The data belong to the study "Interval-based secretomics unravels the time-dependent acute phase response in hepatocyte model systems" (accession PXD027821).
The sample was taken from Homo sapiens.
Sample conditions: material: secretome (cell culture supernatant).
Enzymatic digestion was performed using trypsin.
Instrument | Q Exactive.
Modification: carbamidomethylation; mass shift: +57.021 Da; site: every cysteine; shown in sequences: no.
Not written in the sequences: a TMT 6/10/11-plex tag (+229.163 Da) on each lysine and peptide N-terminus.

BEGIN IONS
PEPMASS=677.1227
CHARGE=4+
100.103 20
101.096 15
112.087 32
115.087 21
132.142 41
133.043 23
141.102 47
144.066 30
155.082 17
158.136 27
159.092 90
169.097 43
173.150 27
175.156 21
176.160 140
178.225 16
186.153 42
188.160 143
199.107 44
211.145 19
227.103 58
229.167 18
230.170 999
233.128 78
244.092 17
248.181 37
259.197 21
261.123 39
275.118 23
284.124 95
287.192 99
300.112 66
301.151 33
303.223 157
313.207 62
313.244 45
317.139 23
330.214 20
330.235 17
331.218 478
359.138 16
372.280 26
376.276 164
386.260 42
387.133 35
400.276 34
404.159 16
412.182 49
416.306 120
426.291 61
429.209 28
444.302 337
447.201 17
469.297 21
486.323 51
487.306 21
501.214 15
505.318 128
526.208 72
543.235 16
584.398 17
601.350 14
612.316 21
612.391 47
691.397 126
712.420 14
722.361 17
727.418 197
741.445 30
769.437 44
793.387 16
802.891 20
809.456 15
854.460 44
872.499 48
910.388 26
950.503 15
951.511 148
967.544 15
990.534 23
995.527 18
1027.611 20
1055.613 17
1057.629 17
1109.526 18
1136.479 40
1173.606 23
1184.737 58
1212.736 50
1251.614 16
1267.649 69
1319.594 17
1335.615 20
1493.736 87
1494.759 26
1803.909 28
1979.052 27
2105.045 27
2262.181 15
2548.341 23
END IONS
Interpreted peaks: 376.276 (y1) | 505.318 (y2) | 691.397 (y3) | 854.460 (y4) | 951.511 (y5) | 1267.649 (y7) | 1493.736 (y9) | 1979.052 (y11) | 2262.181 (y14) | 331.218 (b1) | 444.302 (b2) | 612.391 (b4) | 727.418 (b5) | 1212.736 (b7) | 487.306 (y2-H2O) | 426.291 (b2-H2O) | 303.223 (a1) | 416.306 (a2) | 584.398 (a4) | 1184.737 (a7) | 284.124 (int PAD) | 387.133 (int PEC) | 412.182 (int PADQ) | 447.201 (int PYW) | 543.235 (int PECR) | 601.350 (int DQK) | 712.420 (int QKPE) | 769.437 (int PADQK) | 112.087 (immonium R-NH3) | 133.043 (immonium C(cam)) | 159.092 (immonium W) | 230.170 (intact tag)
Interpretation: TLPADQKPECRPYWEK (confidence 0.99)
Mods: only the fixed ones
Precursor mass error: +0.1 ppm
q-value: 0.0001
Precursor neutral mass: 2704.462 Da
Order taken from the database: P3-A4, Q6-K7, P8-E9, C10-R11